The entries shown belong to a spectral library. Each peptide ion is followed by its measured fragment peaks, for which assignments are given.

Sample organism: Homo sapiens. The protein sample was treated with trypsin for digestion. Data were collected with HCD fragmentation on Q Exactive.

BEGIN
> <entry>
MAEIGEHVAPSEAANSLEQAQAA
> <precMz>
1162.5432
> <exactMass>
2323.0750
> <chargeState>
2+
# peak_mz	int	ion
938.434	1.00	b9
867.398	0.51	b8
200.102	0.39	int QA
271.138	0.37	y3-H2O
1393.636	0.32	b14
311.132	0.29
768.331	0.24	b7
1836.817	0.24	b18
1507.681	0.23	b15
797.859	0.22	b16 2+
1707.788	0.19	b17
1322.594	0.19	b13
289.148	0.18	y3
332.125	0.18	b3
789.355	0.17	b16-NH3 2+
788.849	0.16	b16-H2O 2+
328.159	0.15	int QAQ
697.319	0.15	b14 2+
1018.472	0.15	b20 2+
1251.565	0.14	b12
1965.886	0.13
839.398	0.12	a8
183.075	0.12
240.096	0.12	int EQ-H2O
2036.915	0.12
1010.452	0.11
1964.910	0.11	b19
740.339	0.11	a7
1689.786	0.11	b17-H2O
258.107	0.10	int EQ
272.120	0.10	y3-NH3
1594.712	0.10	b16
2035.949	0.10	b20
1027.461	0.10
488.243	0.10	y5
310.148	0.09
910.417	0.09	b18-NH3 2+
382.168	0.09
1098.499	0.09
1690.767	0.09	b17-NH3
END
Estimated confidence: 99%

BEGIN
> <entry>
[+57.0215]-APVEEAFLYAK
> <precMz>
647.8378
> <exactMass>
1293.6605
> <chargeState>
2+
# peak_mz	int	ion
101.071	1.00	a1
169.133	0.82	int PV-CO
970.486	0.82	y8
1069.553	0.48	y9
197.128	0.42	int PV
153.102	0.38
381.213	0.38	y3
583.806	0.35	y10 2+
841.443	0.35	y7
589.806	0.32
218.149	0.32	y2
712.403	0.26	y6
1166.608	0.25	y10
136.075	0.24	Imm-Y
147.112	0.24	y1
181.096	0.22
198.123	0.22	a2
326.171	0.18	int PVE
129.102	0.17	y1-H2O
494.296	0.17	y4
641.362	0.16	y5
226.118	0.14	b2
130.086	0.14	y1-NH3
654.309	0.13	b6
673.317	0.12	int PVEEAF
455.213	0.11	int PVEE
952.475	0.10	y8-H2O
801.366	0.09
409.206	0.09
786.398	0.09
209.127	0.09
526.247	0.08	int PVEEA
547.279	0.08
252.170	0.07
159.112	0.07
717.379	0.07
280.165	0.07
330.131	0.06	int EEA
753.337	0.06
991.439	0.05
END
Estimated confidence: 85%